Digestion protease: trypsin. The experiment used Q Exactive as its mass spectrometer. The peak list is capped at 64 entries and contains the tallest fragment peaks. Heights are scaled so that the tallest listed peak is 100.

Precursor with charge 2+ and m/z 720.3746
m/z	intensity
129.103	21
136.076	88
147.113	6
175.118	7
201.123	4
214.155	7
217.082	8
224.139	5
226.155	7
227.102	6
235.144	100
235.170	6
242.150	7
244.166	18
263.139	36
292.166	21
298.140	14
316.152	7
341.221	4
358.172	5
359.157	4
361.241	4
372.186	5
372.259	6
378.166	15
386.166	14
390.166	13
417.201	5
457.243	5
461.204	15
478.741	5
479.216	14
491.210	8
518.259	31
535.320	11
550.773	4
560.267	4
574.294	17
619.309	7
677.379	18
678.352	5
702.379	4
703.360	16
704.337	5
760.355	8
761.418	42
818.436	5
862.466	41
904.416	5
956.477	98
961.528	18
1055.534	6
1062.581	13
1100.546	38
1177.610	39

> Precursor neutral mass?
Evaluating 2 × (m/z − 1.00728) gives 1438.735 Da.

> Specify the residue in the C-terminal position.
Residue: lysine (K).

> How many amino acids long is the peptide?
Number of residues: 12.

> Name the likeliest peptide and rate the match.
{"YVDTVTPQ[+0.9840]YKPK": "98%"}

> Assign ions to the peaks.
235.144 = a2, 136.076 = immonium Y, 761.418 = y6, 862.466 = y7, 1177.610 = y10, 263.139 = b2, 518.259 = int(PQ[+0.9840]YK), 292.166 = int(YK), 129.103 = y1-H2O, 244.166 = y2, 961.528 = y8, 461.204 = b4-H2O, 378.166 = b3, 298.140 = int(VDT-H2O), 479.216 = b4, 390.166 = int(PQ[+0.9840]Y), 1062.581 = y9, 535.320 = y4, 217.082 = int(DT), 491.210 = int(TPQ[+0.9840]Y), 316.152 = int(VDT), 226.155 = y2-H2O, 227.102 = int(PQ[+0.9840]), 372.259 = y3, 147.113 = y1, 201.123 = int(TV), 560.267 = b5-H2O